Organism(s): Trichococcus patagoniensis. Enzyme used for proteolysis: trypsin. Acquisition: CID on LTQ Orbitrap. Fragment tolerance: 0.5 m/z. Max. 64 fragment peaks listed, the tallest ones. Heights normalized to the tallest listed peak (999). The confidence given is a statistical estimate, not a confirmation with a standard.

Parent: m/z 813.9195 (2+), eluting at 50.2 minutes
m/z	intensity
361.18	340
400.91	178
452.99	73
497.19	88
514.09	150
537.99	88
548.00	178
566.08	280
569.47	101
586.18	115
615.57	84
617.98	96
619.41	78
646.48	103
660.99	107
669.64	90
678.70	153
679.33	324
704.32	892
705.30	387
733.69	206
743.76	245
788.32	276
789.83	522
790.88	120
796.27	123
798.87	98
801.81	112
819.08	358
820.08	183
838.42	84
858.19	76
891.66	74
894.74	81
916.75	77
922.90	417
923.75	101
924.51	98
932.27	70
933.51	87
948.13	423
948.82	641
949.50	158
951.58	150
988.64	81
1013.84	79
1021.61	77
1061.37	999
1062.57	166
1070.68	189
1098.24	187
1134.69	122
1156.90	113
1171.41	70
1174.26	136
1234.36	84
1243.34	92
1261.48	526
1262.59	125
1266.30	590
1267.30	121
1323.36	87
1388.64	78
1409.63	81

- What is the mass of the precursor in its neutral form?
  The calculation (m/z − 1.00728) × 2 returns 1625.824 Da.

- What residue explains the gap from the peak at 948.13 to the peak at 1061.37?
  Peak-to-peak difference 113.24; matches leucine or isoleucine (L/I), residue mass 113.08.

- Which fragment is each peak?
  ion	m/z
y3 +SVR	361.18
y6 +PFV	704.32
y7 +D	819.08
y8 +E	948.13
y9 +L	1061.37
y10 +L	1174.26
y11 +S	1261.48
b4	452.99
b5 +L	566.08
b6 +L	679.33
b11	1266.30
b5-H2O	548.00
b6-H2O	660.99
a5	537.99
y6 iso1	705.30
y7 iso1	820.08
y9 iso1	1062.57
y11 iso1	1262.59
b11 iso1	1267.30

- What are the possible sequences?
  M[Oxidation]AFSLLEDPFVSVR
Match confidence: 99%
Close rivals: -

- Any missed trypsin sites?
  There are none.